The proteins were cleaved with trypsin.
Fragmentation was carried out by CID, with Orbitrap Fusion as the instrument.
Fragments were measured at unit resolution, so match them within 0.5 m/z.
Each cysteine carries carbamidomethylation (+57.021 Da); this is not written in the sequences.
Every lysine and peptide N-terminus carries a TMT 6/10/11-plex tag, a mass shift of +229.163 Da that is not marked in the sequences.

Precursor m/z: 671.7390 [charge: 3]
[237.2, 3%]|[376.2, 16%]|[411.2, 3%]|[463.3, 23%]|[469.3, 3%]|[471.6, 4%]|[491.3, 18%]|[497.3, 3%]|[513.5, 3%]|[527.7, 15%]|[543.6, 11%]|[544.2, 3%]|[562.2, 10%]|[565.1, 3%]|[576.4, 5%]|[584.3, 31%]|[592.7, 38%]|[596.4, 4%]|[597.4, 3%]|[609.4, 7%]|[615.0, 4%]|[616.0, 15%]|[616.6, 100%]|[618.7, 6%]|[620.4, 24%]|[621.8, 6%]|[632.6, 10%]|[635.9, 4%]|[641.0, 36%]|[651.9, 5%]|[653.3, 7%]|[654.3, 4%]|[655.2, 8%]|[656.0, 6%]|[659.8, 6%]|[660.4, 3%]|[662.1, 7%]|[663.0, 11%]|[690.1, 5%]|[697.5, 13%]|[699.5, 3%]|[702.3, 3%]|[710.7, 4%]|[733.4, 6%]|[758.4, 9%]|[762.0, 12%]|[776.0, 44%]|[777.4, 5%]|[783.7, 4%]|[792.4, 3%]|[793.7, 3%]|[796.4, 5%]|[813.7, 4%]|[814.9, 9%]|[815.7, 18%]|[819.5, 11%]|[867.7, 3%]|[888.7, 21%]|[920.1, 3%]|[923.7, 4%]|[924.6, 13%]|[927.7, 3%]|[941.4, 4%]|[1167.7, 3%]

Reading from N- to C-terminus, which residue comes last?
The residue is lysine (K).

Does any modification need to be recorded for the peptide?
None.

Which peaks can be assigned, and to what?
ion	m/z
y1	376.2
y2	491.3
y3	620.4
y4	733.4
b4	699.5
b6	941.4
b8	1167.7
b8^2	584.3
b9^2	641.0
b10^2	697.5
b11^2	762.0
b12^2	819.5
b5-NH3	796.4
b7^2 or y7-H2O^2	527.7

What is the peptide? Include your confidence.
{"IDQINQILILEDK": "firm, 99%"}

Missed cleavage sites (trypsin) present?
It has none.

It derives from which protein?
COP9 signalosome complex subunit 2 (PAPYR_6561, A0ABQ8UHK6), residues 559 to 571.